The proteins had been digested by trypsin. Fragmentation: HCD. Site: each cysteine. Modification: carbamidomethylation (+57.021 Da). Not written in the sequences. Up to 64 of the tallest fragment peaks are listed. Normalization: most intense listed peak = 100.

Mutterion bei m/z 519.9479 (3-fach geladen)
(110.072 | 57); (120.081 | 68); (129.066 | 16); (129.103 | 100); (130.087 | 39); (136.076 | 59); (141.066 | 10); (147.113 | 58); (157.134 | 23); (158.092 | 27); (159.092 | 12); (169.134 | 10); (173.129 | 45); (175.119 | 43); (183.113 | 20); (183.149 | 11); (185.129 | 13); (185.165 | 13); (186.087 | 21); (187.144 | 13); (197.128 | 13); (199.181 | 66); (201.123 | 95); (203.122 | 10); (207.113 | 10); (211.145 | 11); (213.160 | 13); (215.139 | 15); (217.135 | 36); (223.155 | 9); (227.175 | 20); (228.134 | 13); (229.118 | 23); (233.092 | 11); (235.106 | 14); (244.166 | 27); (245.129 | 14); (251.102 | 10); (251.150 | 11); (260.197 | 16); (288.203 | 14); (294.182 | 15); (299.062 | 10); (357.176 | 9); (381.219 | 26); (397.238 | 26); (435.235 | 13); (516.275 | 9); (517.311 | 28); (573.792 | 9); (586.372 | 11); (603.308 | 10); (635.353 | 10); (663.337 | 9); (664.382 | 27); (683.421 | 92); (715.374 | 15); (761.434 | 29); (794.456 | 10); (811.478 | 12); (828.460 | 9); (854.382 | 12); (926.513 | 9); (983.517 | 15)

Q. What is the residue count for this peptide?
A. Length: 13 residues.

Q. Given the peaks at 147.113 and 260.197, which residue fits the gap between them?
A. Spacing 113.084 -> leucine or isoleucine (L/I), residue mass 113.084.

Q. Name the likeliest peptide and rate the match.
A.
#1 LLNAYDEHQTLLK (99%)

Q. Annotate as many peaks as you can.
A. 147.113 (y1), 260.197 (y2), 187.144 (y3++), 983.517 (y8), 573.792 (y9++), 227.175 (b2), 129.103 (y1-H2O), 130.087 (y1-NH3), 199.181 (a2), 110.072 (imm H), 136.076 (imm Y)

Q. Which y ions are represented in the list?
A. y1, y2, y3, y8 and y9.

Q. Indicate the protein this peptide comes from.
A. Pre-mRNA-processing factor 39 (Prpf39, Q8K2Z2), residues 585 to 597.

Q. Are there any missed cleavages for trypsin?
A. The peptide contains none.